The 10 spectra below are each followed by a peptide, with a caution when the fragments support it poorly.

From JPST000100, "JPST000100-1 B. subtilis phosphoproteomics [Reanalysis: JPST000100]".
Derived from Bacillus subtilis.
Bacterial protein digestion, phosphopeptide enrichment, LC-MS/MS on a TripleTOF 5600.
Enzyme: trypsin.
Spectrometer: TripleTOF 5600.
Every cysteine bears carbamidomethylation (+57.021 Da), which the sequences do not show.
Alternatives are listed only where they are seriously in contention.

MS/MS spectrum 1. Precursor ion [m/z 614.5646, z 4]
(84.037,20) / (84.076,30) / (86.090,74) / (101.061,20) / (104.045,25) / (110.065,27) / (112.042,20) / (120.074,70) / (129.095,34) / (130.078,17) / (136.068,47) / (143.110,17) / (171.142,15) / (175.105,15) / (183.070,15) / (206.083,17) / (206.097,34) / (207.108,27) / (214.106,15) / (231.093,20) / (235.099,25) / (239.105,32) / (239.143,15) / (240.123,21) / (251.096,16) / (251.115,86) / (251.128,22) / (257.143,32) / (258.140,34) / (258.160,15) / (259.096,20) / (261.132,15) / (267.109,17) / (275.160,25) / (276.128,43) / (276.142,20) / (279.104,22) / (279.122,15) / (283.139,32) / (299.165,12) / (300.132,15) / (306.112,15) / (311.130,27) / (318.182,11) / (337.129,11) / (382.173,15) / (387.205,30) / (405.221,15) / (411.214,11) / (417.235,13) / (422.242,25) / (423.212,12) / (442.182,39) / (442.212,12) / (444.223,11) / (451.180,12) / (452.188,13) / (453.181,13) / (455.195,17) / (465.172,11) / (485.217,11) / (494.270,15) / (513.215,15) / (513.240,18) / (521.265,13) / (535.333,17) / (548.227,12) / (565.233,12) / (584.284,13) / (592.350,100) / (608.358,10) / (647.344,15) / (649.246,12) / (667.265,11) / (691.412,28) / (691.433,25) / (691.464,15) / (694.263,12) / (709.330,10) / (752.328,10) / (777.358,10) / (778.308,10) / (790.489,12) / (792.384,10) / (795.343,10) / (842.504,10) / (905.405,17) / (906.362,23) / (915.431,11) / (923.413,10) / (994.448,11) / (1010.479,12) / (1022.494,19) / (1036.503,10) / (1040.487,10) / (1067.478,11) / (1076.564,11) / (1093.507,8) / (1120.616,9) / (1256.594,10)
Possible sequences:
1) MFYAVQQSEHTETLVVGLFQK: 90%
Mass error: +1.6 ppm | Cleavages seen: 8 of 20 | Protein match: Probable cytosol aminopeptidase (pepA, O32106) | Species: Bacillus subtilis
Fragment matches:
b2	279.12
y3-NH3	405.22
y3	422.24
b3	442.18
b4	513.22
y4	535.33
y5	592.35
y6	691.41
y7	790.49
b9-NH3	1067.48

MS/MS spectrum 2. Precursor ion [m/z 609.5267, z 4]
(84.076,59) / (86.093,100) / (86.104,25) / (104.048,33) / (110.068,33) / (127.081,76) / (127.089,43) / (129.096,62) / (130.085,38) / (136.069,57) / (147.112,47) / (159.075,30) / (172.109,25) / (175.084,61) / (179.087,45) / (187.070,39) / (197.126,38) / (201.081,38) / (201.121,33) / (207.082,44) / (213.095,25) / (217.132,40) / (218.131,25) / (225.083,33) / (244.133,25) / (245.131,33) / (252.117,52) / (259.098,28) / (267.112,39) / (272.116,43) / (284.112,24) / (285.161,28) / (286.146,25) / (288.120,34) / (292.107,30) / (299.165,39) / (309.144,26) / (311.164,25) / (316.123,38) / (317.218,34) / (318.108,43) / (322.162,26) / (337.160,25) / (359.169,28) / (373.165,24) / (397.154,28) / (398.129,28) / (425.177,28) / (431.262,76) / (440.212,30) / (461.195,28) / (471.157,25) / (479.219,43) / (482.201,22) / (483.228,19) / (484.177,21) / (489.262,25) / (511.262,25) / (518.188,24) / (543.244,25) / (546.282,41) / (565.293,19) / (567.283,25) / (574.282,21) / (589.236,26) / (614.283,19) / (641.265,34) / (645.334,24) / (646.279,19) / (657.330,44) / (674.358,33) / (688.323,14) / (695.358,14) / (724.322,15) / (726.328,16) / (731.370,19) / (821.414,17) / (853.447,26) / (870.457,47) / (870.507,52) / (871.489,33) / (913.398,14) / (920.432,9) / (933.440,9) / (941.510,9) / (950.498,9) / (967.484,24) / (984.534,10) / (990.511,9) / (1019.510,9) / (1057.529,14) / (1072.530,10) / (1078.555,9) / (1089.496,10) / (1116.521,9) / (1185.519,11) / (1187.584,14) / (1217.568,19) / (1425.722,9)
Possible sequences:
1) AMDAEAGVMIS(ph)ASHNPVQDNGIK: 65%
2) AMDAEAGVMISAS(ph)HNPVQDNGIK: 25%
The fragments leave the site open.
Protein match: Phosphoglucosamine mutase (glmM, O34824) | Species: Bacillus subtilis
Fragment matches for the first candidate:
imm. L/I	86.09
imm. H	110.07
y1-NH3	130.09
y1	147.11
y3	317.22
b3	318.11
y4	431.26
b5	518.19
y5	546.28
b6	589.24
y6-NH3	657.33
y6	674.36
y14-H3PO4²⁺	731.37
y8-NH3	853.45
y8	870.46
y9-NH3	967.48

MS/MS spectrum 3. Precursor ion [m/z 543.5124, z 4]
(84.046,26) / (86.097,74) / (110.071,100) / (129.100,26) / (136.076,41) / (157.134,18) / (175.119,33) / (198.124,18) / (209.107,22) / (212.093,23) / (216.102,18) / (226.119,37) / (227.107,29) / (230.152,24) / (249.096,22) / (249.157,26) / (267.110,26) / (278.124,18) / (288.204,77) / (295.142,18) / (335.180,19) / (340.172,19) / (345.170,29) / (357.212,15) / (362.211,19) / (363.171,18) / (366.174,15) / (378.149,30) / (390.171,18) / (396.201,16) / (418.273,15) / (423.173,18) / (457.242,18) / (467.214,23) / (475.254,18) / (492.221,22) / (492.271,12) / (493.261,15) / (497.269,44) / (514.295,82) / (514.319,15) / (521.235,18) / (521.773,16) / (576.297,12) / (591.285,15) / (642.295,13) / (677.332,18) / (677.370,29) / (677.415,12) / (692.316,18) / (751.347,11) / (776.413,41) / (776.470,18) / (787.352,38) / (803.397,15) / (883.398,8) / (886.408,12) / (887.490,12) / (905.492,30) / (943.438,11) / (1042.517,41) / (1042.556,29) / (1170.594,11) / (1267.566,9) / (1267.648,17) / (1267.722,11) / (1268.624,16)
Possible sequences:
1) LATSGVS(ph)AHPQHEVYPEIR: 40%
2) LATS(ph)GVSAHPQHEVYPEIR: 40%
3) LAT(ph)SGVSAHPQHEVYPEIR: 5%
The fragments leave the site open.
Protein match: Transcriptional regulatory protein DegU (degU, P13800) | Species: Bacillus subtilis
Fragment matches for the first candidate:
imm. L/I	86.10
imm. H	110.07
imm. Y	136.08
a2	157.13
y1	175.12
y2	288.20
internal YPE	390.17
b10-H2O²⁺	492.22
y4-NH3	497.27
y4	514.30
y8²⁺	521.77
y5	677.37
y16²⁺	943.44
y9	1170.59
y10	1267.65

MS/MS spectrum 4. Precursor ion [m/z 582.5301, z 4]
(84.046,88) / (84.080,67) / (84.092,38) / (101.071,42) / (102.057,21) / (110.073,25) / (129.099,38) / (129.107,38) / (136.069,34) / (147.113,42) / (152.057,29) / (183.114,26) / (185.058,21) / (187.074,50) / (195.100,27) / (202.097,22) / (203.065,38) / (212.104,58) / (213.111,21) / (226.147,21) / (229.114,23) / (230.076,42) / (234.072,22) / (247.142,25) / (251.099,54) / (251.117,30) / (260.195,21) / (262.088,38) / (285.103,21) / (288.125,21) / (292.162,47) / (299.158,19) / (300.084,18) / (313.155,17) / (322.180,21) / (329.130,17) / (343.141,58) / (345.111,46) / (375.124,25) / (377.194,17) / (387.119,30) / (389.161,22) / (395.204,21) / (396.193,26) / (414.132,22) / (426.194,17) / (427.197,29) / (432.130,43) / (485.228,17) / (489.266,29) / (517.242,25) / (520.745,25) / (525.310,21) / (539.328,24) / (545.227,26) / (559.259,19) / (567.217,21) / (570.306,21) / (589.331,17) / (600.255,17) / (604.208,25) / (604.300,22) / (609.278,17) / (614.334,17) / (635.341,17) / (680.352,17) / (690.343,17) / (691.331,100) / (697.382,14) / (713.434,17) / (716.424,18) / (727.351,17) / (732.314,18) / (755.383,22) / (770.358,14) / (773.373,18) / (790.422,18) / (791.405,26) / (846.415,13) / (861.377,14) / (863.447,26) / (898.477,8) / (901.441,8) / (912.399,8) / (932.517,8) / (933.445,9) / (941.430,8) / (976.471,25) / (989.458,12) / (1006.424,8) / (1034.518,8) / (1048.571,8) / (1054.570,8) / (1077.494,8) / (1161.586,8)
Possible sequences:
1) KYKPNMTCQVTGEVSDDNLK: 90%
Mass error: -0.9 ppm | Cleavages seen: 9 of 19 | Protein match: Transition state regulatory protein AbrB (abrB, P08874) | Species: Bacillus subtilis
Fragment matches:
imm. E-H2O	84.05
imm. K-NH3	84.08
imm. Q	101.07
imm. E	102.06
y1	147.11
y2	260.20
b2	292.16
y4	489.27
y5	604.30
b5-NH3	614.33
y6	691.33
y7-NH3	773.37
b7-NH3	846.42
b7	863.45
y8-H2O	901.44
y9	976.47
y10	1077.49

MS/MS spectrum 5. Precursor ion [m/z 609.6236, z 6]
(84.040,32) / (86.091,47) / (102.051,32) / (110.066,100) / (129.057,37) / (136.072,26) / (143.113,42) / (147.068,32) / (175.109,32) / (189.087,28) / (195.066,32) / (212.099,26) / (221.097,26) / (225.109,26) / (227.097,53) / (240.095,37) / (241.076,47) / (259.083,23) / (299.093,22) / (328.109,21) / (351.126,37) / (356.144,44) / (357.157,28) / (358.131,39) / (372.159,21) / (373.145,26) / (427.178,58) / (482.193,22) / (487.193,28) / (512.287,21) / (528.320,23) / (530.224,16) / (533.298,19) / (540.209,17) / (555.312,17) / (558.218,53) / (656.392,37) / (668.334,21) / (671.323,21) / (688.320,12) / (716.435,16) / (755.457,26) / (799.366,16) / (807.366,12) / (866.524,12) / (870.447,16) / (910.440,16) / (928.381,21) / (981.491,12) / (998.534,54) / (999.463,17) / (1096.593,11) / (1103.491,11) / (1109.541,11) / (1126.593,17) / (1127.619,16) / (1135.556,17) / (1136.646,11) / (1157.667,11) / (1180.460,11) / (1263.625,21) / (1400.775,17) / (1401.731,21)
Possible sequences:
1) MPEEAIQEIAVSSSEEQEQHHHQNEVQQRPK: 90%
Mass error: +0.2 ppm | Cleavages seen: 8 of 30 | Protein match: Cell division protein FtsA (ftsA, P28264) | Species: Bacillus subtilis
Fragment matches:
b4	487.19
y4	528.32
a5	530.22
b5-H2O	540.21
b5	558.22
y5	656.39
y6	755.46
b7	799.37
y8	998.53
y9	1126.59

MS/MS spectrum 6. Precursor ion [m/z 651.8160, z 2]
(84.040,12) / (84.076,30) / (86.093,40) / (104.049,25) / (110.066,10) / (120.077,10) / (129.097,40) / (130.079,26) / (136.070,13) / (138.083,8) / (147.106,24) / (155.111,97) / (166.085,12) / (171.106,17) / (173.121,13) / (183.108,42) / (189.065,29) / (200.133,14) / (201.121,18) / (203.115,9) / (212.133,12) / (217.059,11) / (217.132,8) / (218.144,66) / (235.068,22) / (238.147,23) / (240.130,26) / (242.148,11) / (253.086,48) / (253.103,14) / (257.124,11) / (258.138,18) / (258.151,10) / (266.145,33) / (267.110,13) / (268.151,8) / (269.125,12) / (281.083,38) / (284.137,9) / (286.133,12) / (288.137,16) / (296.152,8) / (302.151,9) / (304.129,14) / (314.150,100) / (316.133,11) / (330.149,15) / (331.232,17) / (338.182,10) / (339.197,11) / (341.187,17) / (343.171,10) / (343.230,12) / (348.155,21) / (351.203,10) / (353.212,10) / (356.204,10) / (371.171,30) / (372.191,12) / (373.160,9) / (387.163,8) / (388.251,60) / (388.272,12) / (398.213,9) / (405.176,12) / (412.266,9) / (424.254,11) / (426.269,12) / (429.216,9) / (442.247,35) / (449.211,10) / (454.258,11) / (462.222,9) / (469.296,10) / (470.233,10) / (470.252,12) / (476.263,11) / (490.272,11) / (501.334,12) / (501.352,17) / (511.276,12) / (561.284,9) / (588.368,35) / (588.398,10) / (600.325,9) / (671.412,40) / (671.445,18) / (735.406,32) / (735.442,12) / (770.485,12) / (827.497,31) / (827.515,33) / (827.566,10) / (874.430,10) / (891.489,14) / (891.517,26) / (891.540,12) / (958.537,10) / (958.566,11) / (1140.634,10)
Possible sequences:
1) S(ph)IM(ox)GVMSLGIAK: 70%
2) SIM(ox)GVMS(ph)LGIAK: 20%
The fragments leave the site open.
Protein match: Phosphocarrier protein HPr (ptsH, P08877) | Species: Bacillus subtilis
Fragment matches for the first candidate:
y2-NH3	201.12
b3-H3PO4	330.15
y3	331.23
y7-H2O²⁺	351.20
b4-H3PO4	387.16
y4	388.25
y5	501.33
y6	588.37
b9-H3PO4	874.43
y10-CH4SO	958.54

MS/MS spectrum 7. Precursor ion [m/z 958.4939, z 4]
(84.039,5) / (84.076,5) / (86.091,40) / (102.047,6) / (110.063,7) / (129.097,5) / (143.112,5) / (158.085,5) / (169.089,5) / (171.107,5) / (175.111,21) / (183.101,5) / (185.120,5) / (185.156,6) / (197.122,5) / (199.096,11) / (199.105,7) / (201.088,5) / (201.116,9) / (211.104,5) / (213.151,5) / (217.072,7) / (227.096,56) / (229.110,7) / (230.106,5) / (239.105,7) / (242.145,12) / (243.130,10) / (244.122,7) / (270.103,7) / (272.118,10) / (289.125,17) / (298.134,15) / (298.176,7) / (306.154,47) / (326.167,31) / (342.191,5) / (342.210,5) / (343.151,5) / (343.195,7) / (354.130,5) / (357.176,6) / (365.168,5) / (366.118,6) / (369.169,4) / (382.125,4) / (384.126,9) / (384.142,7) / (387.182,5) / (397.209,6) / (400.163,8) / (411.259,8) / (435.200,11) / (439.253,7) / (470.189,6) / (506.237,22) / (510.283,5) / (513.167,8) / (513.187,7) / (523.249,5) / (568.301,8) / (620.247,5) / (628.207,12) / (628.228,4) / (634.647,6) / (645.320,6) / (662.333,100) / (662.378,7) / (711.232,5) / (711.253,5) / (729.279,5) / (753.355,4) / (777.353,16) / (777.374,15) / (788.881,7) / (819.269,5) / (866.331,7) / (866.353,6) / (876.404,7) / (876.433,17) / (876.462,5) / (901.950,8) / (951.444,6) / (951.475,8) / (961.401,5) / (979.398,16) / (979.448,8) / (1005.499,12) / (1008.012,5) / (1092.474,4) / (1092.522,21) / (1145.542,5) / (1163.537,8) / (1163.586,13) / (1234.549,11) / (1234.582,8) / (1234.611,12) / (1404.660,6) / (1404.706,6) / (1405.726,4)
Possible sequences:
1) MDHEDTHLGKVEIAPEVIEVIAGIAASEVDGVAEMR: 90%
Mass error: +15.6 ppm | Cleavages seen: 17 of 35 | Protein match: Uncharacterized protein YqhY (yqhY, P54519) | Species: Bacillus subtilis
Fragment matches:
y2	306.15
internal IAAS	343.20
internal GVAE	357.18
b3-H2O	366.12
b3	384.13
internal APEV	397.21
y3	435.20
internal PEVI	439.25
y4	506.24
b4	513.17
internal PEVIE	568.30
b5	628.21
b17³⁺	634.65
y6	662.33
b6-H2O	711.23
b13²⁺	753.36
y7	777.35
b14²⁺	788.88
y8	876.43
b17²⁺	951.44
b8-H2O	961.40
b8	979.40
b18²⁺	1008.01
y11-H2O	1145.54
y11	1163.54
y23²⁺	1163.59
y12	1234.58
y14	1404.66
b27-H2O²⁺	1404.71

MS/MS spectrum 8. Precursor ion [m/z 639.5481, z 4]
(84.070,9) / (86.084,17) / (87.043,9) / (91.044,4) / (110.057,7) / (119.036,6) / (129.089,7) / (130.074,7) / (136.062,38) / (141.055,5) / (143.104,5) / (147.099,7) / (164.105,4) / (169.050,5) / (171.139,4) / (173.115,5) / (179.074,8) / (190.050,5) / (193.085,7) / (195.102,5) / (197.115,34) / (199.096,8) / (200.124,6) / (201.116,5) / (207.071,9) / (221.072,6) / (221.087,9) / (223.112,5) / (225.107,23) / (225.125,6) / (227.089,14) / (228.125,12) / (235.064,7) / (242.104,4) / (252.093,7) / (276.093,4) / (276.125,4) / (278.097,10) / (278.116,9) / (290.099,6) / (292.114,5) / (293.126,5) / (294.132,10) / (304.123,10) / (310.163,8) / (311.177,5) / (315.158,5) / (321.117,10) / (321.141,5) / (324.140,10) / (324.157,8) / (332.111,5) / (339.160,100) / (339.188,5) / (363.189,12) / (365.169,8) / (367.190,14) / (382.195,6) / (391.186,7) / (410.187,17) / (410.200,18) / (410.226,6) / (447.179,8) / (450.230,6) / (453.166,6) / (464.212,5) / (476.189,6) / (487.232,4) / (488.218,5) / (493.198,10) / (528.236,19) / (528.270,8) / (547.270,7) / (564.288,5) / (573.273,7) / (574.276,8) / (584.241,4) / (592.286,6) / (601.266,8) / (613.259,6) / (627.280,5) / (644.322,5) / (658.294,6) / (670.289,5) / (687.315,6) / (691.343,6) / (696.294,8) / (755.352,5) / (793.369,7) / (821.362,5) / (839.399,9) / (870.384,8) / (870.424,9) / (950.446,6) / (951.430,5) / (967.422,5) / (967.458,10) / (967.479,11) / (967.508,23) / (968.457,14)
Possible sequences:
1) (pyro)-QLNAYGGIVVT(ph)ASHNPPEYNGYK: 40%
2) (pyro)-QLNAYGGIVVTAS(ph)HNPPEYNGYK: 25%
3) (pyro)-QLNAY(ph)GGIVVTASHNPPEYNGYK: 15%
4) (pyro)-QLNAYGGIVVTASHNPPEY(ph)NGYK: 10%
The fragments leave the site open.
Protein match: Phosphoglucomutase (pgcA, P18159) | Species: Bacillus subtilis
Fragment matches for the first candidate:
b2	225.13
a3	311.18
internal PPE	324.16
b3	339.16
y3	367.19
b4	410.20
y4-NH3	464.21
b5	573.27
y10-NH3²⁺	601.27
b6-NH3	613.26
y5-NH3	627.28
b7-NH3	670.29
b7	687.32
y7	870.38
y8	967.46

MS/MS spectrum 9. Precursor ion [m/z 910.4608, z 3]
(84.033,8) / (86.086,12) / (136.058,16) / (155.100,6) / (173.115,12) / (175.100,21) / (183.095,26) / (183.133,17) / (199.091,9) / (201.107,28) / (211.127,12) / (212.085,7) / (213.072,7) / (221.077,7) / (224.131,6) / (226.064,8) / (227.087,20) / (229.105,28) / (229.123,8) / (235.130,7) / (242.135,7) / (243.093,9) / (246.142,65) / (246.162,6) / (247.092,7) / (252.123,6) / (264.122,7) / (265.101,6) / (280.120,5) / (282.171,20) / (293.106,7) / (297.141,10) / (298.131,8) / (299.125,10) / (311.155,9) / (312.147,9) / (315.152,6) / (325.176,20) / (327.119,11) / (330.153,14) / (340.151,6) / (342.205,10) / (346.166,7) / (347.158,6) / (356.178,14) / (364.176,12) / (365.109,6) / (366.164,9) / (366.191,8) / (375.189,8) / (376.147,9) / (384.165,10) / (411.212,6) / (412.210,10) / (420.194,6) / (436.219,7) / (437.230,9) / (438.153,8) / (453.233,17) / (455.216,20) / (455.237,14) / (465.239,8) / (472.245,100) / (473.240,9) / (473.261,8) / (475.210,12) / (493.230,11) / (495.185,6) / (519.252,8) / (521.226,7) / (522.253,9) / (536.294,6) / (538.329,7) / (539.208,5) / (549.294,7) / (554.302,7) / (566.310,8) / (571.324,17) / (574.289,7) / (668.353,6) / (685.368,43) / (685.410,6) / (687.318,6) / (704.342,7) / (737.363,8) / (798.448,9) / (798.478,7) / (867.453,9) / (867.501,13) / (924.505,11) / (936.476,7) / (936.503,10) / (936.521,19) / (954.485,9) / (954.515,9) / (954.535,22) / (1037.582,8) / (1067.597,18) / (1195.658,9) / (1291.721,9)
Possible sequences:
1) VTVEYYGAQTPLNQLS(ph)SINVPEAR: 70%
2) VTVEYYGAQTPLNQLSS(ph)INVPEAR: 20%
The fragments leave the site open.
Protein match: Ribosome-recycling factor (frr, P81101) | Species: Bacillus subtilis
Fragment matches for the first candidate:
y2	246.16
internal YGAQ	420.19
internal TVEY	493.23
y5-NH3	554.30
y5	571.32
b5-H2O	574.29
y6-NH3	668.35
y6	685.37
y12²⁺	704.34
b6-H2O	737.36
y7	798.45
y9-H3PO4	954.52
y10-H3PO4	1067.60
y11-H3PO4	1195.66

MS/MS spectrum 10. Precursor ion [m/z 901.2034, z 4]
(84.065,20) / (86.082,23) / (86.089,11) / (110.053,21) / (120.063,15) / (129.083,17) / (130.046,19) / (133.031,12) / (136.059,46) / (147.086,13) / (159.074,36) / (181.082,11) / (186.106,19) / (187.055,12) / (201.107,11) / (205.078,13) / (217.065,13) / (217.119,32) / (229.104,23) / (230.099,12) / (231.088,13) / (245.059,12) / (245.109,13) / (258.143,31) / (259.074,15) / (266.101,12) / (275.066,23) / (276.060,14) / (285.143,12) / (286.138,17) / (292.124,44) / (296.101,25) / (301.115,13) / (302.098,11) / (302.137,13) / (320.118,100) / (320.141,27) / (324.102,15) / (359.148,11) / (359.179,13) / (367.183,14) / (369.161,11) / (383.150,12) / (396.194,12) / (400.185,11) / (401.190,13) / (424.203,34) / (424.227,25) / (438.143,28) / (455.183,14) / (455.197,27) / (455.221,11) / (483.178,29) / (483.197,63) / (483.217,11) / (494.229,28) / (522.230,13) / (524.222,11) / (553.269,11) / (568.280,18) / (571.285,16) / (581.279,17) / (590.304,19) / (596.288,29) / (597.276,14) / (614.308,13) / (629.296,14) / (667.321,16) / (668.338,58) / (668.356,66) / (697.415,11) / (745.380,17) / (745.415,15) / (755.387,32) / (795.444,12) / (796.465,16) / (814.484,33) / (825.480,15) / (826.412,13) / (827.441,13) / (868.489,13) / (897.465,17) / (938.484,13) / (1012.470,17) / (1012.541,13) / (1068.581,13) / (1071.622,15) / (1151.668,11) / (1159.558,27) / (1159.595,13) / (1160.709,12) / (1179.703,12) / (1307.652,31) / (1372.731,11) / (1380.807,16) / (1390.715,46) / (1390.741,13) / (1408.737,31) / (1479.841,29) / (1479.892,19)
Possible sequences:
1) (pyro)-QAHYIADRLQAGTVWVNCYNVFDAASPFGGYK: 90%
Mass error: +26.6 ppm | Cleavages seen: 13 of 31 | Protein match: Putative aldehyde dehydrogenase DhaS (dhaS, O34660) | Species: Bacillus subtilis
Fragment matches:
b3	320.14
y4	424.23
b4	483.20
y5	571.29
b10²⁺	590.30
b5	596.29
b6	667.32
y6	668.34
b14-H2O²⁺	745.38
y7	755.39
y8	826.41
y10	1012.47
y11	1159.56
b12	1307.65